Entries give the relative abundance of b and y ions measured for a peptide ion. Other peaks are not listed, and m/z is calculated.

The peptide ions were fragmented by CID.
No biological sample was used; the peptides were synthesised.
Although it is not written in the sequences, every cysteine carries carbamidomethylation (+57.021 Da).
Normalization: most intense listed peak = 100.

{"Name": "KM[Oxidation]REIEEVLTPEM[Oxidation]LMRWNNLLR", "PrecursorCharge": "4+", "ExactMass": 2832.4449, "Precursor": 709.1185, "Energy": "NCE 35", "peaks": [[794.908, 100, "y12^2+"], [901.974, 53, "y14^2+"], [845.432, 51, "y13^2+"], [530.274, 23, "y12^3+"], [572.805, 22, "b9^2+"], [516.263, 18, "b8^2+"], [681.860, 17, "y10^2+"], [677.689, 15, "y16^3+"], [623.329, 14, "b10^2+"], [673.674, 14, "b16^3+"], [563.957, 9, "y13^3+"], [674.365, 9, "b5"], [887.118, 9, "b21^3+"], [951.508, 9, "y15^2+"], [671.855, 8, "b11^2+"], [746.382, 7, "y11^2+"], [849.424, 7, "b20^3+"], [1016.029, 7, "y16^2+"], [634.674, 6, "y15^3+"], [815.452, 6, "y6"], [853.445, 6, "y20^3+"], [402.208, 5, "b6^2+"], [466.729, 5, "b7^2+"], [601.652, 5, "y14^3+"], [608.343, 5, "y9^2+"], [736.377, 5, "b12^2+"], [758.398, 5, "y18^3+"], [801.412, 5, "y19^3+"], [803.408, 5, "b6"], [866.436, 5, "b14^2+"], [932.451, 5, "b7"], [971.553, 5, "y7"], [1031.519, 5, "b8"], [515.330, 3, "y4"], [561.281, 3, "b4"], [577.960, 3, "b14^3+"], [621.640, 3, "b15^3+"], [629.373, 3, "y5"], [773.715, 3, "b18^3+"], [811.729, 3, "b19^3+"], [931.957, 3, "b15^2+"], [288.203, 2, "y2"], [337.686, 2, "b5^2+"], [401.287, 2, "y3"], [486.280, 2, "y7^2+"], [497.923, 2, "y11^3+"], [551.801, 2, "y8^2+"], [735.700, 2, "b17^3+"], [809.894, 2, "b13^2+"], [1080.551, 2, "y17^2+"], [1144.603, 2, "b9"], [491.254, 1, "b12^3+"], [720.703, 1, "y17^3+"], [1245.651, 1, "b10"]]}

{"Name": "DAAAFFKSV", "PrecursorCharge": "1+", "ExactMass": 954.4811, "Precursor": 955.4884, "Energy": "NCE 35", "peaks": [[838.409, 100, "b8"], [623.282, 66, "b6"], [476.214, 33, "b5"], [840.461, 28, "y8"], [480.282, 22, "y4"], [751.377, 15, "b7"], [333.213, 12, "y3"], [627.350, 12, "y5"], [769.424, 12, "y7"], [698.387, 11, "y6"], [329.146, 10, "b4"]]}

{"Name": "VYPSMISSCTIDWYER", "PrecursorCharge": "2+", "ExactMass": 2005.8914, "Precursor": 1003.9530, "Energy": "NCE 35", "peaks": [[872.887, 100, "y14^2+"], [1316.558, 15, "y10"], [768.331, 9, "y5"], [653.304, 7, "y4"], [1229.526, 6, "y9"], [1429.642, 6, "y11"], [467.225, 5, "y3"], [691.348, 5, "b6"], [1142.494, 5, "y8"], [954.419, 4, "y15^2+"], [982.463, 4, "y7"], [1239.575, 4, "b11"], [865.412, 3, "b8"], [1354.602, 3, "b12"], [1540.681, 3, "b13"], [778.380, 2, "b7"], [881.415, 2, "y6"], [1744.767, 2, "y14"], [578.264, 1, "b5"], [1126.491, 1, "b10"]]}

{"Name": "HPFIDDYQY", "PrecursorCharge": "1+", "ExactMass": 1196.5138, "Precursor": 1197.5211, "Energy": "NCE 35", "peaks": [[1060.462, 100, "y8"], [1016.447, 64, "b8"], [963.409, 58, "y7"], [888.389, 27, "b7"], [725.325, 20, "b6"], [473.203, 17, "y3"], [816.341, 14, "y6"], [588.230, 11, "y4"], [610.298, 6, "b5"], [495.271, 4, "b4"], [703.257, 4, "y5"], [382.187, 1, "b3"]]}

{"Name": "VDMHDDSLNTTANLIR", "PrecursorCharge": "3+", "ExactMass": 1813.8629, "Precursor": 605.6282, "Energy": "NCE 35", "peaks": [[586.367, 100, "y5"], [515.330, 64, "y4"], [687.415, 64, "y6"], [913.372, 45, "b8"], [514.211, 36, "b9^2+"], [764.341, 36, "b14^2+"], [564.735, 32, "b10^2+"], [788.462, 32, "y7"], [800.891, 32, "y14^2+"], [1027.415, 27, "b9"], [820.883, 23, "b15^2+"], [288.203, 18, "y2"], [451.756, 14, "y8^2+"], [457.190, 14, "b8^2+"], [598.229, 14, "b5"], [650.777, 14, "b12^2+"], [902.505, 14, "y8"], [344.211, 9, "y6^2+"], [394.735, 9, "y7^2+"], [401.287, 9, "y3"], [615.259, 9, "b11^2+"], [707.799, 9, "b13^2+"], [713.256, 9, "b6"], [800.288, 9, "b7"], [483.202, 5, "b4"]]}

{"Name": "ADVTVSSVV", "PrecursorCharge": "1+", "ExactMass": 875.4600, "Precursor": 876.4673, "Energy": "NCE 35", "peaks": [[759.388, 100, "b8"], [660.320, 15, "b7"], [573.288, 7, "b6"], [486.256, 6, "b5"]]}

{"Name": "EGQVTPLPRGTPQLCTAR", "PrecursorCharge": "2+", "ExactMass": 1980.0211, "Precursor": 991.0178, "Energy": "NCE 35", "peaks": [[926.497, 100, "y17^2+"], [845.430, 17, "y7"], [946.477, 13, "y8"], [1003.499, 13, "y9"], [620.318, 10, "y5"], [1806.917, 10, "b17"], [733.898, 9, "y13^2+"], [978.537, 9, "b9"], [897.986, 7, "y16^2+"], [1136.606, 7, "b11"], [784.422, 6, "y14^2+"], [833.956, 5, "y15^2+"], [1474.801, 5, "b14"], [628.830, 4, "y11^2+"], [725.383, 4, "b7"], [1361.717, 4, "b13"], [515.246, 2, "b5"], [568.807, 2, "b11^2+"], [617.333, 2, "b12^2+"], [737.904, 2, "b14^2+"], [868.443, 2, "b16^2+"], [903.962, 2, "b17^2+"], [1256.653, 2, "y11"], [1634.832, 2, "b15"], [315.130, 1, "b3"], [507.234, 1, "y4"], [681.362, 1, "b13^2+"], [748.377, 1, "y6"], [1035.558, 1, "b10"], [1466.790, 1, "y13"], [1735.880, 1, "b16"]]}

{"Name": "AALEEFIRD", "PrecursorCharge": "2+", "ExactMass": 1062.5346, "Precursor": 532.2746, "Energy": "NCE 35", "peaks": [[465.756, 100, "b8^2+"], [461.237, 65, "y7^2+"], [679.341, 38, "y5"], [514.251, 35, "b5"], [290.146, 33, "y2"], [808.384, 28, "y6"], [550.298, 26, "y4"], [774.403, 25, "b7"], [403.230, 16, "y3"], [385.208, 14, "b4"], [921.468, 13, "y7"], [496.756, 12, "y8^2+"], [661.319, 10, "b6"], [256.166, 8, "b3"], [930.504, 6, "b8"], [404.695, 3, "y6^2+"]]}

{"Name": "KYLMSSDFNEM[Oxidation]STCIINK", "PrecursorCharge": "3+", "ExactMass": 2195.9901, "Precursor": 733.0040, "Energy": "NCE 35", "peaks": [[968.928, 100, "b16^2+"], [681.789, 71, "b11^2+"], [835.434, 71, "y7"], [1025.950, 66, "b17^2+"], [912.386, 61, "b15^2+"], [374.240, 49, "y3"], [725.305, 49, "b12^2+"], [647.354, 44, "y5"], [982.470, 39, "y8"], [261.156, 38, "y2"], [608.271, 36, "b10^2+"], [748.402, 36, "y6"], [536.290, 31, "b4"], [556.260, 28, "y9^2+"], [831.361, 28, "y14^2+"], [1086.492, 28, "b9"], [487.324, 26, "y4"], [710.354, 25, "b6"], [491.738, 21, "y8^2+"], [613.281, 20, "y10^2+"], [623.322, 20, "b5"], [825.381, 20, "b7"], [972.450, 20, "b8"], [775.829, 15, "b13^2+"], [686.815, 13, "y11^2+"], [855.844, 11, "b14^2+"], [896.881, 11, "y15^2+"], [1111.512, 11, "y9"], [244.166, 10, "y4^2+"], [374.705, 10, "y6^2+"], [405.250, 10, "b3"], [1215.535, 10, "b10"], [543.750, 8, "b9^2+"], [787.845, 8, "y13^2+"], [1034.955, 8, "y17^2+"], [418.221, 5, "y7^2+"], [744.329, 3, "y12^2+"], [953.423, 3, "y16^2+"], [413.194, 2, "b7^2+"], [1449.603, 2, "b12"]]}

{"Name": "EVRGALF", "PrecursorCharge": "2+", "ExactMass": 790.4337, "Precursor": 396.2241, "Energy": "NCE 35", "peaks": [[166.086, 100, "y1"], [626.362, 66, "b6"], [279.170, 12, "y2"], [313.685, 8, "b6^2+"], [513.278, 6, "b5"], [563.330, 5, "y5"], [385.219, 2, "b3"]]}

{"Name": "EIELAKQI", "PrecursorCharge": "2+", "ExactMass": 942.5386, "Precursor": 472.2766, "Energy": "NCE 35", "peaks": [[388.255, 100, "y3"], [459.293, 46, "y4"], [406.729, 39, "b7^2+"], [812.451, 32, "b7"], [243.134, 31, "b2"], [701.419, 28, "y6"], [260.160, 25, "y2"], [572.377, 20, "y5"], [556.298, 13, "b5"], [684.393, 13, "b6"], [342.700, 10, "b6^2+"], [372.177, 10, "b3"], [407.755, 9, "y7^2+"], [351.213, 6, "y6^2+"], [485.261, 4, "b4"]]}

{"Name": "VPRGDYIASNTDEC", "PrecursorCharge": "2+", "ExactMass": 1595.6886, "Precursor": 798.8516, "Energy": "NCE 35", "peaks": [[872.462, 100, "b8"], [688.341, 50, "b6"], [725.241, 42, "y6"], [709.831, 40, "b13^2+"], [1073.537, 30, "b10"], [959.495, 29, "b9"], [1289.612, 27, "b12"], [749.317, 25, "y13^2+"], [1418.655, 25, "b13"], [525.278, 24, "b5"], [645.310, 24, "b12^2+"], [700.791, 23, "y12^2+"], [1174.585, 20, "b11"], [638.209, 16, "y5"], [524.166, 11, "y4"], [909.362, 11, "y8"], [1072.425, 7, "y9"], [308.091, 6, "y2"], [423.118, 6, "y3"], [587.796, 4, "b11^2+"], [801.425, 4, "b7"], [1400.575, 4, "y12"], [353.230, 3, "b3"], [1244.474, 3, "y11"], [537.272, 2, "b10^2+"], [401.216, 1, "b7^2+"]]}

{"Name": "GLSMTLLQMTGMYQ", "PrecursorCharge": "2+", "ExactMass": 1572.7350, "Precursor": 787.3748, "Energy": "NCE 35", "peaks": [[858.348, 100, "y7"], [716.401, 71, "b7"], [971.432, 71, "y8"], [730.290, 67, "y6"], [844.460, 37, "b8"], [599.249, 29, "y5"], [1427.673, 29, "b13"], [603.317, 25, "b6"], [1264.610, 23, "b12"], [975.500, 21, "b9"], [1185.564, 21, "y10"], [310.140, 19, "y2"], [1076.548, 19, "b10"], [498.202, 17, "y4"], [1084.517, 15, "y9"], [389.185, 4, "b4"], [441.180, 4, "y3"], [490.233, 4, "b5"], [1133.569, 4, "b11"], [258.145, 2, "b3"], [1316.605, 2, "y11"]]}

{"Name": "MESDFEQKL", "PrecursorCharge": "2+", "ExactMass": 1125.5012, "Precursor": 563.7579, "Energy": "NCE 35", "peaks": [[866.425, 100, "y7"], [867.319, 60, "b7"], [498.238, 46, "y8^2+"], [261.090, 43, "b2"], [995.468, 23, "y8"], [260.197, 14, "y2"], [739.260, 11, "b6"], [779.393, 11, "y6"], [388.255, 10, "y3"], [463.149, 9, "b4"], [664.366, 9, "y5"], [517.298, 8, "y4"], [610.218, 8, "b5"], [348.122, 6, "b3"], [332.687, 2, "y5^2+"], [390.200, 2, "y6^2+"]]}